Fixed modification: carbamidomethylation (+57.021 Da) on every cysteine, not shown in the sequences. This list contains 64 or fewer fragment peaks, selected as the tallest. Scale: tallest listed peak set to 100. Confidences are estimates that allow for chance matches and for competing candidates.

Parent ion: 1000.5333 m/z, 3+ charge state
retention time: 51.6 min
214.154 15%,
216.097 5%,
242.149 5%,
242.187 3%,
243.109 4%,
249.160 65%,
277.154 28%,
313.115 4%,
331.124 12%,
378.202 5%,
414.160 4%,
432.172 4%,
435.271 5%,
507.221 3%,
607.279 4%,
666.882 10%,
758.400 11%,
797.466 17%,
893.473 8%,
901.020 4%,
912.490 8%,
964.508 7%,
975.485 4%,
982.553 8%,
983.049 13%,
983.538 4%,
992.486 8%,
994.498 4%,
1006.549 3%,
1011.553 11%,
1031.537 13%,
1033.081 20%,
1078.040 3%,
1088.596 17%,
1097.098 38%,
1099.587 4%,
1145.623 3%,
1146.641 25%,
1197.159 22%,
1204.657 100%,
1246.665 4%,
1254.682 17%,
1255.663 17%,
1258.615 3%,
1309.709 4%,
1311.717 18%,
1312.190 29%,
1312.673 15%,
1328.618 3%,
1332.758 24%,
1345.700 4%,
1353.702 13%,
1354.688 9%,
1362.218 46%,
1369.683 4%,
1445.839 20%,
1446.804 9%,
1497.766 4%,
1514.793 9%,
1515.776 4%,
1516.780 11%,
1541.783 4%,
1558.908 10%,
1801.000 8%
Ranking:
1. YITNDTVQTYNQLLKPTLSEIELFR (99%)
Mods: none
Error: +4.3 ppm
Explained intensity: 71%
Protein: U5 small nuclear ribonucleoprotein 200 kDa helicase (SNRNP200, O75643)
Position in protein: 992-1016
Observed mass: 2998.578 Da
Fragment ions: [(214.154, "int. QL-CO"), (216.097, "int. TN"), (242.149, "int. QL"), (242.187, "int. LK"), (243.109, "int. NQ"), (249.160, "a2+"), (277.154, "b2+"), (313.115, "int. TND-H2O"), (331.124, "int. TND"), (378.202, "b3+"), (432.172, "int. TNDT"), (435.271, "y3+"), (507.221, "int. QTYN"), (607.279, "b5+"), (666.882, "y11++"), (893.473, "y7+"), (901.020, "y15++"), (982.553, "y16++"), (983.049, "y16++ isotope"), (1006.549, "y8+"), (1033.081, "y17++"), (1088.596, "y18-NH3++"), (1097.098, "y18++"), (1146.641, "y19++"), (1197.159, "y20++"), (1204.657, "y10+"), (1254.682, "y21++"), (1311.717, "y22++"), (1332.758, "y11+"), (1353.702, "y23-NH3++"), (1362.218, "y23++"), (1445.839, "y12+"), (1558.908, "y13+"), (1801.000, "y15+")]

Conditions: Taxon: Homo sapiens. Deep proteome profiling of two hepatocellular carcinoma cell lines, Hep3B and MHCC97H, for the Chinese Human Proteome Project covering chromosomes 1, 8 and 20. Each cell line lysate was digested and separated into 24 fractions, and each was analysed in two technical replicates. Experimental condition: run type: fraction series; strain: Hep3B; material: cells; health: hepatocellular carcinoma; method: Q Exactive, data-dependent LC-MS/MS; fraction: fraction 16. Fragmentation: HCD.